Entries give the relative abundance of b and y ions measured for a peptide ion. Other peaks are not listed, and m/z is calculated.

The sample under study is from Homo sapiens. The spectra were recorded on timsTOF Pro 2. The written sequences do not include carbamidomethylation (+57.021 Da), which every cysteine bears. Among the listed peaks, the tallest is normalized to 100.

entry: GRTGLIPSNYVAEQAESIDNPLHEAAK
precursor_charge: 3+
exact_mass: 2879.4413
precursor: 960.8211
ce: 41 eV
mz_values: [1651.792,1394.691,1367.675,1332.157,1323.654,1255.132,1232.117,1194.611,1142.048,1107.579,1059.558,1058.519,994.495,992.984,943.984,896.495,887.442,879.468,861.918,826.400,779.405,765.425,743.886,697.849,668.373,662.331,615.336,598.367,597.809,579.817,555.289,554.293,530.283,440.238,418.230,289.187]
intensity_values: [25.29,28.74,57.47,13.79,72.41,45.97,13.79,68.95,52.88,12.65,13.79,45.97,28.74,27.59,52.88,24.13,36.79,48.27,100.00,54.00,36.79,85.06,74.71,45.97,62.06,22.99,39.09,45.97,45.97,70.12,63.23,77.00,98.83,71.24,77.00,33.33]
assignment: ["y15+","y13+","b26++","b25++","y12+","y23++","b23++","y11+","y21++","y10+","b10+","b20++","y9+","y18++","b18++","b9+","b17++","y8+","y16++","y15++","b15++","y7+","b14++","y13++","y6+","y12++","b12++","b6+","y11++","b11++","y5+","y10++","b10++","y8++","y4+","y3+"]

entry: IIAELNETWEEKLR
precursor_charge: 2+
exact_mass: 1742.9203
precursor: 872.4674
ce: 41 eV
mz_values: [1517.759,1446.722,1317.680,1204.596,1090.553,961.510,860.462,674.383,654.382,545.341,427.255,416.298,298.213,288.203]
intensity_values: [42.04,23.86,43.19,71.58,28.42,64.79,53.42,13.64,67.04,100.00,79.54,38.65,54.54,14.77]
assignment: ["y12+","y11+","y10+","y9+","y8+","y7+","y6+","y5+","b6+","y4+","b4+","y3+","b3+","y2+"]

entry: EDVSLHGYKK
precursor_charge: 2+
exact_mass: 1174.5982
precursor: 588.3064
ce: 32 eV
mz_values: [931.536,832.468,745.436,632.352,495.293,431.177,245.077]
intensity_values: [10.87,22.83,82.62,22.83,60.89,100.00,73.93]
assignment: ["y8+","y7+","y6+","y5+","y4+","b4+","b2+"]

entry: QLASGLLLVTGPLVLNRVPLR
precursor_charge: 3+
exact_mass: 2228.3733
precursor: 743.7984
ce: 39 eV
mz_values: [1546.979,1334.827,1233.779,1176.758,1051.165,994.623,959.104,915.588,887.077,830.535,773.993,717.451,683.409,667.917,640.425,617.393,588.882,570.325,484.324,400.219,385.256,313.187,242.150]
intensity_values: [10.85,4.72,23.58,35.84,4.72,15.56,26.88,14.62,16.50,25.46,21.70,100.00,28.78,26.88,5.66,5.19,18.40,14.15,26.88,4.72,15.56,21.23,11.32]
assignment: ["y14+","y12+","y11+","y10+","y20++","y19++","y18++","y17++","y16++","y15++","y14++","y13++","b7+","y12++","y5+","y11++","y10++","b6+","y4+","b4+","y3+","b3+","b2+"]

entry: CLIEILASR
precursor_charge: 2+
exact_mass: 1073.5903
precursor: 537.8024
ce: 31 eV
mz_values: [914.567,801.483,688.399,559.356,516.249,446.272,387.206,274.122]
intensity_values: [3.97,44.04,100.00,35.33,5.16,26.59,16.27,5.55]
assignment: ["y8+","y7+","y6+","y5+","b4+","y4+","b3+","b2+"]

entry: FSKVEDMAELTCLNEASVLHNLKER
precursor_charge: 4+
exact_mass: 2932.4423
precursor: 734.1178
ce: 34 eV
mz_values: [1522.834,1409.750,1295.707,1251.604,1251.593,1236.597,1166.664,1150.545,1114.562,1095.627,1069.511,1049.042,1037.461,1013.523,1008.595,949.002,909.526,908.418,892.460,841.936,837.381,796.442,762.857,761.920,706.341,706.315,705.378,659.383,648.357,626.300,591.314,583.836,575.776,548.317,545.341,519.234,504.801,462.271,455.267,454.713,432.257,398.725,363.203,353.674,304.162]
intensity_values: [21.77,38.09,7.48,15.65,7.48,27.88,6.81,26.54,6.81,15.65,17.69,93.21,51.71,25.85,20.41,29.93,14.97,63.96,100.00,52.39,20.41,8.84,56.45,29.93,98.63,6.81,55.08,25.85,25.17,25.17,29.25,66.65,58.50,31.98,8.16,42.85,50.34,47.61,32.64,49.66,7.48,48.97,29.93,19.73,42.85]
assignment: ["y13+","y12+","y11+","b22++","b11+","y21++","y10+","b10+","y19++","y9+","b19++","y18++","b9+","y17++","y8+","y16++","y7+","b8+","y15++","y14++","b7+","y6+","b13++","y13++","b6+","b12++","y12++","y5+","y11++","b11++","b5+","y10++","b10++","y9++","y4+","b9++","y8++","b4+","y7++","b8++","y3+","y6++","b3+","b6++","y2+"]

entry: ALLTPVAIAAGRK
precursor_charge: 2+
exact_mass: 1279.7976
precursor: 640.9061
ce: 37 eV
mz_values: [1096.684,983.600,921.577,882.552,785.499,686.431,615.394,502.310,431.272,399.260,360.235,298.213]
intensity_values: [4.35,20.95,5.14,100.00,18.18,26.49,33.20,13.83,21.74,24.11,36.77,19.37]
assignment: ["y11+","y10+","b10+","y9+","y8+","y7+","y6+","y5+","y4+","b4+","y3+","b3+"]

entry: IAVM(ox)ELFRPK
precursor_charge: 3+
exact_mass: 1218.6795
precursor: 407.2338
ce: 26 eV
mz_values: [936.497,789.462,660.419,547.335,468.752,400.267,244.166]
intensity_values: [53.52,38.04,68.99,100.00,64.79,14.09,61.96]
assignment: ["y7+","y6+","y5+","y4+","y7++","y3+","y2+"]

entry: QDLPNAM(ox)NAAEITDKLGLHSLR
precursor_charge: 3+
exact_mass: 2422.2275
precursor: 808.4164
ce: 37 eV
mz_values: [1139.653,1034.036,985.510,923.578,892.970,795.484,682.399,625.378,512.294,462.293,454.230,357.177,244.093]
intensity_values: [17.86,70.21,52.39,48.80,30.96,27.39,63.09,23.80,66.65,11.90,100.00,92.87,69.04]
assignment: ["y10+","y19++","y18++","y8+","y16++","y7+","y6+","y5+","y4+","y8++","b4+","b3+","b2+"]

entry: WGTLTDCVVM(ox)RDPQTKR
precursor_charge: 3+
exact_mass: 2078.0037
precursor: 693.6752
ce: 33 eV
mz_values: [1450.645,946.969,918.459,867.935,811.393,760.869,703.356,668.313,629.373,623.340,573.806,524.272,458.240,345.156,315.190]
intensity_values: [11.65,63.09,33.01,46.61,52.44,52.44,29.13,11.65,92.24,51.46,55.32,100.00,9.71,23.30,44.65]
assignment: ["b12+","y16++","y15++","y14++","y13++","y12++","y11++","b11++","y5+","y10++","y9++","y8++","b4+","b3+","y5++"]

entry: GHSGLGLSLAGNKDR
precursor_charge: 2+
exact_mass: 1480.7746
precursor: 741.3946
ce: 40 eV
mz_values: [1287.702,1030.564,860.458,773.426,282.120,195.088]
intensity_values: [69.09,39.99,20.00,58.20,100.00,41.82]
assignment: ["y13+","y10+","y8+","y7+","b3+","b2+"]

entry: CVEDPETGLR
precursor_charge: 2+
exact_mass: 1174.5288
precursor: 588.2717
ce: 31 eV
mz_values: [1015.505,916.437,787.394,730.271,672.367,575.315,504.176,446.272,389.149,345.224,288.203,260.106]
intensity_values: [5.40,8.81,4.14,7.20,100.00,4.68,8.45,24.10,30.03,12.23,8.99,9.17]
assignment: ["y9+","y8+","y7+","b6+","y6+","y5+","b4+","y4+","b3+","y3+","y2+","b2+"]